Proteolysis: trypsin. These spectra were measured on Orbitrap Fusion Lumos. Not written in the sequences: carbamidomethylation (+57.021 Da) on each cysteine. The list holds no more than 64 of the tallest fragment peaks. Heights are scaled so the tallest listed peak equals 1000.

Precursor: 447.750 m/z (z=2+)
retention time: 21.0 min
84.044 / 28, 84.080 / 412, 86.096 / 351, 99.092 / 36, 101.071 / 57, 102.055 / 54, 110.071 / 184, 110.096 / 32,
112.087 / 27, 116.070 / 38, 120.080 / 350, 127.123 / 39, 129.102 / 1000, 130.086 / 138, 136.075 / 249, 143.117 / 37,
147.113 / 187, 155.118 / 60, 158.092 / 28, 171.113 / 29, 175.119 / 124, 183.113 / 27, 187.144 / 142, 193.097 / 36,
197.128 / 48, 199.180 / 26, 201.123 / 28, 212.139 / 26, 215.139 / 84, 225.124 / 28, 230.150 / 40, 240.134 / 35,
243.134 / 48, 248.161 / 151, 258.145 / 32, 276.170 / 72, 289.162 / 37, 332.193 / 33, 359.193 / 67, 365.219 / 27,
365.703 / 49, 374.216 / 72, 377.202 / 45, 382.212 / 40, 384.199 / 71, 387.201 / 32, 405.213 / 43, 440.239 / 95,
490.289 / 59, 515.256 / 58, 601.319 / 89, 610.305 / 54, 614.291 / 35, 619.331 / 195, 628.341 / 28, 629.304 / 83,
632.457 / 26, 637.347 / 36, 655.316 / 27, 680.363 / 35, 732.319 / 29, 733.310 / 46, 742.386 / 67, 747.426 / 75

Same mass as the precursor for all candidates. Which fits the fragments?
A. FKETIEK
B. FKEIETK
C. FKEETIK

Option B, FKEIETK.

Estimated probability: 99%
What each peak is:
| m/z | ion |
|---|---|
| 84.044 | immonium E-H2O |
| 84.080 | immonium K-NH3 |
| 86.096 | immonium L/I |
| 102.055 | immonium E |
| 120.080 | immonium F |
| 129.102 | y1-H2O |
| 130.086 | y1-NH3 |
| 147.113 | y1 |
| 230.150 | y2-H2O |
| 248.161 | y2 |
| 276.170 | b2 |
| 359.193 | y3-H2O |
| 365.703 | y6-NH3²⁺ |
| 374.216 | y6²⁺ |
| 377.202 | y3 |
| 387.201 | b3-H2O |
| 405.213 | b3 |
| 490.289 | y4 |
| 601.319 | y5-H2O |
| 619.331 | y5 |
| 747.426 | y6 |